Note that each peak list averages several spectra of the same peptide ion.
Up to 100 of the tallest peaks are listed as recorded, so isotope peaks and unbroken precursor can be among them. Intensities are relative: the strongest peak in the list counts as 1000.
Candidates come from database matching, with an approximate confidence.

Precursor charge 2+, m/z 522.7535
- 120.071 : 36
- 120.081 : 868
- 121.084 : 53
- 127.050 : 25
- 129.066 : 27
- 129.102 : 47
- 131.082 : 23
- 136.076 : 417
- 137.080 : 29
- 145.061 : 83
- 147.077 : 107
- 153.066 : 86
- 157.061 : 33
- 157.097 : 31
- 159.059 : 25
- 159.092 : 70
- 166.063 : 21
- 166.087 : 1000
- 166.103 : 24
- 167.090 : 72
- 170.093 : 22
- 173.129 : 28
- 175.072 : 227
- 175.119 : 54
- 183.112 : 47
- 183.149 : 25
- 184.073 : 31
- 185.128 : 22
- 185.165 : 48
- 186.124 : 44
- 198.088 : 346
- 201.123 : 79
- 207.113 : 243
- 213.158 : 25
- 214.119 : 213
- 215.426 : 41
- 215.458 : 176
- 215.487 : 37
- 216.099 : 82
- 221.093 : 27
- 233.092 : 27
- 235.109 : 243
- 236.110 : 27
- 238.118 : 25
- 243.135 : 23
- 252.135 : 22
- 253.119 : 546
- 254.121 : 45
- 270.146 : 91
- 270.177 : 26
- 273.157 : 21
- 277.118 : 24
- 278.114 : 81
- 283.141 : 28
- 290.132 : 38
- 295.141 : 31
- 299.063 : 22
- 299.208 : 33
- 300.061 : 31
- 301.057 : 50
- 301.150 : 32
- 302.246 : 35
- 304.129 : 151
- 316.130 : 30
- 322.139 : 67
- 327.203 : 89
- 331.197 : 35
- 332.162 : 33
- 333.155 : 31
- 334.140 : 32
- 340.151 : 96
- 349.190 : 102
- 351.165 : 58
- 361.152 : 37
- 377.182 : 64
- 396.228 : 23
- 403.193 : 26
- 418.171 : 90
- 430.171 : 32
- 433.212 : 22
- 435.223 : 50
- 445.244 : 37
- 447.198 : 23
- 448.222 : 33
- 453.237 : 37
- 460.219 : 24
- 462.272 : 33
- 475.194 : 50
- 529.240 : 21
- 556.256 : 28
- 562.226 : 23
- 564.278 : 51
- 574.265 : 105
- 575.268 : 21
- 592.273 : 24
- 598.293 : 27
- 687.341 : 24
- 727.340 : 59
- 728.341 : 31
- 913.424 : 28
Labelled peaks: 166.09 (y(1)+), 253.12 (y(2)+), 340.15 (y(3)+), 453.24 (y(4)+), 145.06 (b(2)+), 216.10 (b(3)+), 592.27 (b(7)+), 235.11 (y(2)-H2O+), 322.14 (y(3)-H2O+), 435.22 (y(4)-H2O+), 127.05 (b(2)-H2O+), 198.09 (b(3)-H2O+), 361.15 (b(4)-H2O+), 418.17 (b(5)-H2O+), 475.19 (b(6)-H2O+), 574.27 (b(7)-H2O+), 687.34 (b(8)-H2O+), 564.28 (a(7)+), 129.10 (GV-CO internal), 147.08 (SS-CO internal), 157.06 (SS-H2O internal), 157.10 (GV internal), 173.13 (LS-CO internal), 175.07 (SS internal), 183.11 (LS-H2O internal), 185.17 (VL-CO internal), 201.12 (LS internal), 213.16 (VL internal), 214.12 (GGV internal), 221.09 (YG internal), 270.18 (GVL internal), 278.11 (YGG internal), 327.20 (GGVL internal), 377.18 (YGGV internal), 120.08 (imm. F), 136.08 (imm. Y), 121.08 (imm. F 13C), 137.08 (imm. Y 13C), 167.09 (y(1)+ 13C), 236.11 (y(2)-H2O+ 13C), 254.12 (y(2)+ 13C), 575.27 (b(7)-H2O+ 13C)
What it could be:
1. GSAYGGVLSSF (confidence 99%)
Mods: none
Molecular formula: C47H69N11O16
Calculated mass: 1043.4924 Da
Order not fixed by the main ion series: G1-S2, Y4-V7

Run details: The sample under study is from Escherichia coli. Fragmentation was done with HCD.